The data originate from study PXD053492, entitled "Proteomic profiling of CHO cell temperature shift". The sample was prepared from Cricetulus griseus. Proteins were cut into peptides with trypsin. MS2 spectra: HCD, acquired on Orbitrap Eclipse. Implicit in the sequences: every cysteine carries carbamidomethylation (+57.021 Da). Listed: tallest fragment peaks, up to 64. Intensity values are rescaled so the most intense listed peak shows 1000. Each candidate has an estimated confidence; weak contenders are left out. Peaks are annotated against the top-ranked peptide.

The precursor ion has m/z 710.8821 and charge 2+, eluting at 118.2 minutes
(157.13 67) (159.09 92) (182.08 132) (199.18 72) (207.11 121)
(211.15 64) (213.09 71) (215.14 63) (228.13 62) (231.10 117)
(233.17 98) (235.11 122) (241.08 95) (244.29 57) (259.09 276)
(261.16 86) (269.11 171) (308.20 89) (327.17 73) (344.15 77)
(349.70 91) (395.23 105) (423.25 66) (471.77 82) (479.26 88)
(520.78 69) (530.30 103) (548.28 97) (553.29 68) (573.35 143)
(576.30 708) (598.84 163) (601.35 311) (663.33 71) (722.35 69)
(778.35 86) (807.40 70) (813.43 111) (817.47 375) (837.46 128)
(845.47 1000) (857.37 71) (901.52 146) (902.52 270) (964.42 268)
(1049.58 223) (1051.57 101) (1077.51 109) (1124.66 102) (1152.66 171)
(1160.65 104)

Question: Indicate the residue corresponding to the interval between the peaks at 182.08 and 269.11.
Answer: The match is serine (S): gap 87.03, residue mass 87.03.

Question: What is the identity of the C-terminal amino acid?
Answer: Tyrosine, written Y.

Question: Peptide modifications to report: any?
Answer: No, nothing to report.

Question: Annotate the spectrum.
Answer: y1 (182.08); y2 (269.11); y4 (479.26); y5 (576.30); b5 (601.35); b6++ (349.70); b7 (845.47); b8++ (471.77); b10 (1152.66); a5 (573.35); a7 (817.47); a10 (1124.66); int(PIP) (308.20); int(SPIP) (395.23)

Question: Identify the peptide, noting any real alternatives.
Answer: RFSPIPFPPLSY
Match confidence: 0.99
Lower-ranked matches: none close

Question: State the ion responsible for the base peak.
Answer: Assignment for m/z 845.47: b7, i.e. the first 7 residues (RFSPIPF), charge 1+.

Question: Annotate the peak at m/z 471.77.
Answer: mz=471.77; ion=b8++; description=the first 8 residues (RFSPIPFP), charge 2+

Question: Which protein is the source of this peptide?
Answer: Pre-mRNA-processing-splicing factor 8 (Prpf8, A0A9J7GDA7), residues 821 to 832; it is shared, with other genes numbering 1.

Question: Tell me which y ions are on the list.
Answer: y1, y2, y4 and y5.